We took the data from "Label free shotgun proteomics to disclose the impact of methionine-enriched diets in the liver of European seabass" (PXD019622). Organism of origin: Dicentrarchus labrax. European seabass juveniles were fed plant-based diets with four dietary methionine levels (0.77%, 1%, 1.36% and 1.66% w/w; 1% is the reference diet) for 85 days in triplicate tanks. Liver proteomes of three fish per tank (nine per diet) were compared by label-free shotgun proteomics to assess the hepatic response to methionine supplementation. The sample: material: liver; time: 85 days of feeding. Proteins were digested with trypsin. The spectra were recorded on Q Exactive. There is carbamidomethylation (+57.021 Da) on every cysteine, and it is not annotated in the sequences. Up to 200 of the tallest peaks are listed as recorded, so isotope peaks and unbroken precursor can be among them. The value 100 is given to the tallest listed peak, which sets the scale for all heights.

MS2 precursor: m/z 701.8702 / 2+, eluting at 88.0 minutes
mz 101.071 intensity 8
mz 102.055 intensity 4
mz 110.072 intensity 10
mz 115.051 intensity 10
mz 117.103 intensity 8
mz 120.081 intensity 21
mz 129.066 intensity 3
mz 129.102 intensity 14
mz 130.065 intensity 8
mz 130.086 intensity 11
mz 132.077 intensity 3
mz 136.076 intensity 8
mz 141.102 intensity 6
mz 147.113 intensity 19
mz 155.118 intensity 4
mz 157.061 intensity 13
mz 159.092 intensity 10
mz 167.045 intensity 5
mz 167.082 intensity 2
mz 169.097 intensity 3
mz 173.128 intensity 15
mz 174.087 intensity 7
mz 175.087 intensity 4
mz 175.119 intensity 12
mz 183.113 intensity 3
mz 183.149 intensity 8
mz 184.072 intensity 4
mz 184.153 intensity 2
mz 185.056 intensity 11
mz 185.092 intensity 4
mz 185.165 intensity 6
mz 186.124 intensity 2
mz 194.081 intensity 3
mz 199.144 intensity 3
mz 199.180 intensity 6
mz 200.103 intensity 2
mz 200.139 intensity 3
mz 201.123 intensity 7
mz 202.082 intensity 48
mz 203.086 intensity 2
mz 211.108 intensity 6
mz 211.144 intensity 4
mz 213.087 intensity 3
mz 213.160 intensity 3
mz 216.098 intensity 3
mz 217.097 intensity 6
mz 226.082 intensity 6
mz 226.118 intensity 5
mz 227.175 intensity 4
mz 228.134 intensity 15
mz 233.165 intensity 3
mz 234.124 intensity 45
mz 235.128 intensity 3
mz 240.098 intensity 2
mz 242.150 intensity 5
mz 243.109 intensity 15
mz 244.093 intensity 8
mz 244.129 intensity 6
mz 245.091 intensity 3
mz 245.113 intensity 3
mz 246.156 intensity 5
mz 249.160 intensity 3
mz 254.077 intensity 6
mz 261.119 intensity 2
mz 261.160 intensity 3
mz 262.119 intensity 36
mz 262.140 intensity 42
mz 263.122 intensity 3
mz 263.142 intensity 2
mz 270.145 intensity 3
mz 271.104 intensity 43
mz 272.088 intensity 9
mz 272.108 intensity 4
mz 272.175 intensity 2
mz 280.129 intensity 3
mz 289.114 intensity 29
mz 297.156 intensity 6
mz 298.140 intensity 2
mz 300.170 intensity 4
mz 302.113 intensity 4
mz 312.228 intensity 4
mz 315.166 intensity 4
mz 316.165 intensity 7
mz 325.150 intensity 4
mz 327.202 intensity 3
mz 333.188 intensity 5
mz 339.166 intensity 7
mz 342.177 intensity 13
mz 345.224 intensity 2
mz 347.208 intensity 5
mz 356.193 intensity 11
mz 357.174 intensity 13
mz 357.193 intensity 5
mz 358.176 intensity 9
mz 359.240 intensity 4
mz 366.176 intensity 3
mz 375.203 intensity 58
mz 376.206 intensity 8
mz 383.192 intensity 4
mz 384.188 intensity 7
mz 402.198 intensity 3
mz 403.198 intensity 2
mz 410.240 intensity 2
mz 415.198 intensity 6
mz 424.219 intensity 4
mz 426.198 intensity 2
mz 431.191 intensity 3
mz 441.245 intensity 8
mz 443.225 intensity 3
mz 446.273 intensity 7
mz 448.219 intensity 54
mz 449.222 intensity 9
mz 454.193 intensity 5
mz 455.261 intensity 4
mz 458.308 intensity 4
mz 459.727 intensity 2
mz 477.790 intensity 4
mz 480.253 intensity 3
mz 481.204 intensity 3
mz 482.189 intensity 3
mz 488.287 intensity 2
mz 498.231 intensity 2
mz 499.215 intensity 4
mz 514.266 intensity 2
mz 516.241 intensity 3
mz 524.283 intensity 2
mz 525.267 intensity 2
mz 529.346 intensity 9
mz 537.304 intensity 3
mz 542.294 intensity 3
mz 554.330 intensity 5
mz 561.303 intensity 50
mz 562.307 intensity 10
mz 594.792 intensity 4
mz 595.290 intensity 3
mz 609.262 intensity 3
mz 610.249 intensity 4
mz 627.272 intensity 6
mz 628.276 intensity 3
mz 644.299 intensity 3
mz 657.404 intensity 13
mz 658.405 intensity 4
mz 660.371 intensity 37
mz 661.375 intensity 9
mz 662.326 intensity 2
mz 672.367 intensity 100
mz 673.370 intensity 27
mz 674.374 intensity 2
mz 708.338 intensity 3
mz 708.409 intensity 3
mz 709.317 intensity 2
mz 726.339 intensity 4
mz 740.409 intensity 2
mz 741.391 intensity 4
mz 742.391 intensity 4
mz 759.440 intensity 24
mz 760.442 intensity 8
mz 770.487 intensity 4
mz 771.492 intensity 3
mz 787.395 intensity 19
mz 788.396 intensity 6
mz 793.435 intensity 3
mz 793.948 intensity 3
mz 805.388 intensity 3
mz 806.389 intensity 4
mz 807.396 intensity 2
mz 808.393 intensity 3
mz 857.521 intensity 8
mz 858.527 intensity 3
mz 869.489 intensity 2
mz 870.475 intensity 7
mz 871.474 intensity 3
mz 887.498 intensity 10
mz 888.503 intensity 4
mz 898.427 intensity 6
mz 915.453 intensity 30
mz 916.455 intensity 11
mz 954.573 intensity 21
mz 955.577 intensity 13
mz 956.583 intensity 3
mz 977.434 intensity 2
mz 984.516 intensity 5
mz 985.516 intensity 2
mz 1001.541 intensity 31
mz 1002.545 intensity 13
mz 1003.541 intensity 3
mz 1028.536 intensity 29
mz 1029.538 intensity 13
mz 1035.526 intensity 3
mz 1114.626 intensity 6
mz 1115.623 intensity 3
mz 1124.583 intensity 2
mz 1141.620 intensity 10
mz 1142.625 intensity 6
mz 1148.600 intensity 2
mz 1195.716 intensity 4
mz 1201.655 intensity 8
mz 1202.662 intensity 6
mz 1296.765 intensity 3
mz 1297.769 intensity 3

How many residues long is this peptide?
12 residues in total.

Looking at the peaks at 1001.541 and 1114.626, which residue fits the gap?
Here the gap is 113.085, a match for leucine or isoleucine (L/I) with its residue mass of 113.084.

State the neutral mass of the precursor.
First m/z − 1.00728, then × 2: 1401.726 Da.

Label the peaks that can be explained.
147.113 is y(1)+ +K; 262.140 is y(2)+ +D; 448.219 is y(3)+ +W; 561.303 is y(4)+ +L; 660.371 is y(5)+ +V; 759.440 is y(6)+ +V; 887.498 is y(7)+ +Q; 1001.541 is y(8)+ +N; 1114.626 is y(9)+ +L; 1201.655 is y(10)+ +S; 202.082 is b(2)+ +SN; 289.114 is b(3)+ +S; 402.198 is b(4)+ +L; 516.241 is b(5)+ +N; 644.299 is b(6)+ +Q; 129.102 is y(1)-H2O+; 130.086 is y(1)-NH3+; 244.129 is y(2)-H2O+; 245.113 is y(2)-NH3+; 431.191 is y(3)-NH3+; 869.489 is y(7)-H2O+; 870.475 is y(7)-NH3+; 984.516 is y(8)-NH3+; 184.072 is b(2)-H2O+; 185.056 is b(2)-NH3+; 271.104 is b(3)-H2O+; 272.088 is b(3)-NH3+; 384.188 is b(4)-H2O+; 498.231 is b(5)-H2O+; 499.215 is b(5)-NH3+; 627.272 is b(6)-NH3+; 726.339 is b(7)-NH3+; 1124.583 is b(10)-NH3+; 174.087 is a(2)+; 261.119 is a(3)+; 297.156 is internal-NSL-H2O; 312.228 is internal-VVL; 315.166 is internal-NSL; 327.202 is internal-QVV; 342.177 is internal-NQV; 415.198 is internal-LWD; 441.245 is internal-NQVV; 443.225 is internal-SLNQ; 455.261 is internal-LNQV; 514.266 is internal-VLWD; 101.071 is immonium Q; 159.092 is immonium W; 203.086 is b(2)+ 13C; 263.142 is y(2)+ 13C; 272.108 is b(3)-H2O+ 13C; 449.222 is y(3)+ 13C; 562.307 is y(4)+ 13C; 628.276 is b(6)-NH3+ 13C; 661.375 is y(5)+ 13C; 760.442 is y(6)+ 13C; 871.474 is y(7)-NH3+ 13C; 888.503 is y(7)+ 13C; 985.516 is y(8)-NH3+ 13C; 1002.545 is y(8)+ 13C; 1003.541 is y(8)+ 13C2; 1115.623 is y(9)+ 13C; 1202.662 is y(10)+ 13C

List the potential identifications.
SNSLNQVVLWDK
Confidence: firm
Looks chimeric with: VQQAELHTGALPSIQAVALR/3 at m/z 701.39, with 175.119 is y(1)+; 228.134 is b(2)+; 356.193 is b(3)+; 359.240 is y(3)+; 458.308 is y(4)+; 529.346 is y(5)+; 657.404 is y(6)+; 770.487 is y(7)+; 857.521 is y(8)+; 954.573 is y(9)+; 1035.526 is b(10)+; 1148.600 is b(11)+; 1195.716 is y(12)+; 1296.765 is y(13)+